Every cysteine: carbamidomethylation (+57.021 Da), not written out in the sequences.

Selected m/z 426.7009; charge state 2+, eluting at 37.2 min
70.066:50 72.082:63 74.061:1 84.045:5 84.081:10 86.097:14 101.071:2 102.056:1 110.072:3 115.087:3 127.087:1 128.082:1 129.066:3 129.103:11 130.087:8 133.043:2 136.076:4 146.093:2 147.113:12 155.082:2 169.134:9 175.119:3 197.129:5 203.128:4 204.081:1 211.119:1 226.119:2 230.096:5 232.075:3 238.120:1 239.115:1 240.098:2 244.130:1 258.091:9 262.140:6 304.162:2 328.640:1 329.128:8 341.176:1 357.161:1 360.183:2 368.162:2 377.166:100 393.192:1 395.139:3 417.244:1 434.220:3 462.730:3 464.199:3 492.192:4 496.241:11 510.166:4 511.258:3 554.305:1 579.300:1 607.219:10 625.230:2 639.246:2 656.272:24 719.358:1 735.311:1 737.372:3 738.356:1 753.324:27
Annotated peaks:
| m/z | ion |
|---|---|
| 147.113 | y1+ +K |
| 262.140 | y2+ +D |
| 496.241 | y4+ +AY |
| 656.272 | y5+ +C |
| 328.640 | y5++ |
| 753.324 | y6+ +P |
| 377.166 | y6++ |
| 197.129 | b2+ +VP |
| 357.161 | b3+ +C |
| 129.103 | y1-H2O+ |
| 130.087 | y1-NH3+ |
| 244.130 | y2-H2O+ |
| 639.246 | y5-NH3+ |
| 735.311 | y6-H2O+ |
| 368.162 | y6-H2O++ |
| 169.134 | a2+ |
| 204.081 | internal CA-CO |
| 230.096 | internal PC-CO |
| 232.075 | internal CA |
| 258.091 | internal PC |
| 329.128 | internal PCA |
| 395.139 | internal CAY |
| 492.192 | internal PCAY |
| 510.166 | internal CAYD |
| 607.219 | internal PCAYD |
| 70.066 | Imm-P |
| 72.082 | Imm-V |
| 84.081 | Imm-K-NH3 |
| 133.043 | Imm-C(cam) |
| 136.076 | Imm-Y |
Best candidate: VPCAYDK
Certainty: confident, 98%
Other possibilities: nothing close
Elemental formula: C37H57N9O12S
Theoretical neutral mass: 851.3847 Da
Bonds covered: 5 of 6
Source protein: Crk-like protein (CRKL, P46109)
Residues: 247-253

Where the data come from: The sample derives from Homo sapiens. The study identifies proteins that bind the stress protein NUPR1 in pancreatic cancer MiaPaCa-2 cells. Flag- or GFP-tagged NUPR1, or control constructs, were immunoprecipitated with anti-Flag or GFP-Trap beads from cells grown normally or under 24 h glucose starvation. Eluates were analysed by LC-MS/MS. Proteins were subjected to digestion with trypsin. Data were collected with HCD fragmentation on Q Exactive Plus.